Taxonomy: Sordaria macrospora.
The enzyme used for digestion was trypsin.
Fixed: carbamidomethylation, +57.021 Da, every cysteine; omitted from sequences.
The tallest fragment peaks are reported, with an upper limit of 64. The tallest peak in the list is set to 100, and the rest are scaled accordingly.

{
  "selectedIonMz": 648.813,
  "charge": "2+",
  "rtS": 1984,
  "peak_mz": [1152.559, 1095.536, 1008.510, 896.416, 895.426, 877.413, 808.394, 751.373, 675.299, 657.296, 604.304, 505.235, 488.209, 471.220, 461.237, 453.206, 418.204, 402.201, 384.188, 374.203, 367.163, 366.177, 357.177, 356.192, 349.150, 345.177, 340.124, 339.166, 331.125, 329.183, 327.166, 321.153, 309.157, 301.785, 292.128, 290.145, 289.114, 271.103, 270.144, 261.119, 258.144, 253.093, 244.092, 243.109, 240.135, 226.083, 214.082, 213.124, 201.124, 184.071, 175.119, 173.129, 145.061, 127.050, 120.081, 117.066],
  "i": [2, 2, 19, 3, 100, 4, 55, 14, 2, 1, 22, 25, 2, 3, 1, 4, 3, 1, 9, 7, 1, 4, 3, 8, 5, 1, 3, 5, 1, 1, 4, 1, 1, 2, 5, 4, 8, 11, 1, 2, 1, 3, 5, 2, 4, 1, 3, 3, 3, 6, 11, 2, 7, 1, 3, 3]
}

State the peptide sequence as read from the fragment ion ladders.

A neutral mass of 1295.611 Da follows from the precursor at m/z 648.813 with charge 2+.

We read the y series from the C-terminus, starting from water plus a proton (19.018):
y1 175.119: +156.101 = R
y2 290.145: +115.026 = D
y3 418.204: +128.059 = Q
y4 505.235: +87.031 = S
y5 604.304: +99.069 = V
y6 751.373: +147.069 = F
y7 808.394: +57.021 = G
y8 895.426: +87.032 = S
y9 1008.510: +113.084 = L/I
y10 1095.536: +87.026 = S
y11 1152.559: +57.023 = G
Between the last y ion and the whole peptide (MH+): 144.06 = a gap that may be G + S (this step gives no order)

The b-ion series, read from the N-terminus, with a start of 1.007 (one proton):
b2 145.061: +144.054 = a gap that may be G + S (this step gives no order)
b4 289.114: +144.053 = a gap that may be G + S (this step gives no order)
b5 402.201: +113.087 = L/I

So far the sequence reads (144.054 Da)GSLSGFVSQDR, with masses in place of the unread parts. Each L may be isoleucine.

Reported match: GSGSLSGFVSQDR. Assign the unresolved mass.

Gap 144.054 -> GS (144.053)
The peptide's calculated mass is 1295.611 Da.

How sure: near certain
Explained peaks:
175.119  y1
290.145  y2
418.204  y3
505.235  y4
604.304  y5
751.373  y6
808.394  y7
895.426  y8
1008.510  y9
1095.536  y10
1152.559  y11
145.061  b2
289.114  b4
402.201  b5
488.209  y4-NH3
877.413  y8-H2O
127.050  b2-H2O
184.071  b3-H2O
271.103  b4-H2O
384.188  b5-H2O
471.220  b6-H2O
117.066  a2
261.119  a4
374.203  a5
173.129  internal SL-CO
201.124  internal SL
240.135  internal GSL-H2O
244.092  internal QD
258.144  internal GSL
292.128  internal SGF
331.125  internal SQD
345.177  internal SGSL
120.081  imm F